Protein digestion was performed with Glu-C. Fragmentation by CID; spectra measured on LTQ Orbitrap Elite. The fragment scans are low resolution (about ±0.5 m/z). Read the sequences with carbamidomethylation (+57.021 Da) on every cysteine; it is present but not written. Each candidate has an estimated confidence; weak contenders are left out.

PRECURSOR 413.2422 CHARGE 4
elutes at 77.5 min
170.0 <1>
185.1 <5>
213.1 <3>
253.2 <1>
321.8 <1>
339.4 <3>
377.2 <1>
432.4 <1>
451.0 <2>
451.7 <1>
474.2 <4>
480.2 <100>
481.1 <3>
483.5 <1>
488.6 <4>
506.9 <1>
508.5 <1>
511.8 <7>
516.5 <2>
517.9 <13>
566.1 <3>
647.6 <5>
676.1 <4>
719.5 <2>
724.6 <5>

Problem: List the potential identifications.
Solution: VLSGYDIVKKISKAE
Confidence in the match: 99%

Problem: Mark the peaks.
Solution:
a2: 185.1
b2: 213.1
y12+++: 451.0
y13+++: 480.2
b9++: 488.6
y14+++: 517.9
y10++: 566.1
y11++: 647.6
y12++: 676.1

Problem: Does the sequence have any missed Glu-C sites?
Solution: No site was missed.

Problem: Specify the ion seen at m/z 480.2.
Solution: The ion observed at m/z 480.2 is y13+++. It represents the last 13 residues (SGYDIVKKISKAE), charge 3+.

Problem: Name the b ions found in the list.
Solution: b2 and b9.

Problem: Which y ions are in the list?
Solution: y10, y11, y12, y13 and y14.